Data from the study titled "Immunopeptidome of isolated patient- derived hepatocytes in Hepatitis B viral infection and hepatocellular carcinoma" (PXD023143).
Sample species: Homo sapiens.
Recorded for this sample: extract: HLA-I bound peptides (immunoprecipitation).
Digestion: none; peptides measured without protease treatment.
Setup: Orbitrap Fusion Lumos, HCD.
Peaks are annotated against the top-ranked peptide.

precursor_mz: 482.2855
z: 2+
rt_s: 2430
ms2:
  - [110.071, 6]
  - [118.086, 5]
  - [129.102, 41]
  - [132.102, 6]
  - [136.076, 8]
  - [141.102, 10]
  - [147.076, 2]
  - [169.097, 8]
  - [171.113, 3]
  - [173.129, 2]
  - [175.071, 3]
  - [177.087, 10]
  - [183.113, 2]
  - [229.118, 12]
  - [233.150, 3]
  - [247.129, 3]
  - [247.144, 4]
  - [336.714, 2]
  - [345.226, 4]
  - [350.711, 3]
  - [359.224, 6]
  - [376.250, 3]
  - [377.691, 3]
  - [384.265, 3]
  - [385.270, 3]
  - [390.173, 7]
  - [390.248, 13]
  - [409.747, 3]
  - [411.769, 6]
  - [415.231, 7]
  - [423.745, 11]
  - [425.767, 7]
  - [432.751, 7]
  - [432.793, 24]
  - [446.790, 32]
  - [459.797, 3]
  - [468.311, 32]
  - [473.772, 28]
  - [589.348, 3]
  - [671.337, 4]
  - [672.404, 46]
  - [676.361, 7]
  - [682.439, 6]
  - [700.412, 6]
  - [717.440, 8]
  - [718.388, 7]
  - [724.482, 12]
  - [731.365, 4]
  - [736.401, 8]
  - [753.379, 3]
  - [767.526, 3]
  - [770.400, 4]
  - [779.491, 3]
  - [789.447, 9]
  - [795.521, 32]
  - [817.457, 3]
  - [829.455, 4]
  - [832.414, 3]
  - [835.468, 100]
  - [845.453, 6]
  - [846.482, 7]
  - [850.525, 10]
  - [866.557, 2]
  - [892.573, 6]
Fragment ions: 118.09 (y(1)), 247.13 (y(2)), 672.40 (y(6)), 835.47 (y(7)), 717.44 (b(6)), 359.22 (b(6)++), 846.48 (b(7)), 423.75 (b(7)++), 229.12 (y(2)-H2O), 817.46 (y(7)-H2O), 700.41 (b(6)-NH3), 350.71 (b(6)-NH3++), 829.46 (b(7)-NH3), 415.23 (b(7)-NH3++), 473.77 (parent-NH3++), 136.08 (imm. Y)
Best candidate: KYGRIVEV
ID confidence: 99%
Not ruled out: none
Mods: none
Formula: C44H74N12O12
Error: +1.6 ppm
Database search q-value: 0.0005
Neutral mass: 962.556 Da
Order taken from the database: G3-V6